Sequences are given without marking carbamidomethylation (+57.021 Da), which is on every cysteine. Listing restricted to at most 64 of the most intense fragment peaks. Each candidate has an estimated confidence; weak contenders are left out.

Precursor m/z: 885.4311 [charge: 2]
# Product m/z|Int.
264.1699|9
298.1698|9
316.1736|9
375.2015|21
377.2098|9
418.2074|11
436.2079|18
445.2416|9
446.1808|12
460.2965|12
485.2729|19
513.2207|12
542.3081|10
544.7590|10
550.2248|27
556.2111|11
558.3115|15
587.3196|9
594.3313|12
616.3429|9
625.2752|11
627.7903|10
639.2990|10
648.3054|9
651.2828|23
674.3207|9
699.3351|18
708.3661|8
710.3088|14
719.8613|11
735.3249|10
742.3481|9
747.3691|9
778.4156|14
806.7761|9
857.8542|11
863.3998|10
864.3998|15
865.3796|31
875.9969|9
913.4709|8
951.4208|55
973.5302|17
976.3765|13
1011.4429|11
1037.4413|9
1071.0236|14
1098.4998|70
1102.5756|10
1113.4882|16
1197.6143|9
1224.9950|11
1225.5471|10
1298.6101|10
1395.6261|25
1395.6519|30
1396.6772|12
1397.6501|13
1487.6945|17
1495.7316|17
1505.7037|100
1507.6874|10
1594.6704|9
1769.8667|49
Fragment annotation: {"550.2248": "y4", "651.2828": "y5 +T", "864.3998": "y7 +NV", "951.4208": "y8 +S", "1098.4998": "y9 +F", "1298.6101": "y11 +TV", "1395.6519": "y12 +P", "375.2015": "b3 +FVQ", "1505.7037": "y13-H2O", "1102.5756": "b10-NH3", "1769.8667": "precursor"}
Matches:
1) FVQPTVFSNVTDEMR, very strong, 99%
Modified residues: none | Formula: C78H120N20O25S | Theoretical neutral mass: 1768.8454 Da | Intensity explained: 39% | Backbone bonds with an ion: 7 of 14 | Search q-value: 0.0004 | Cleavage: one end was not made by the enzyme

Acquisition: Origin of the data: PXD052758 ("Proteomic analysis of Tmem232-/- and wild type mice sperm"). The sample under study is from Mus musculus. The sample: material: sperm from caudal epididymis; time: 8 weeks old; multiplexed genotypes: Tmem232 knockout and wild type. enzyme=trypsin. Mass spectrometer: timsTOF Pro. Where isotope peaks gave a fragment's charge, it was converted to its singly charged m/z.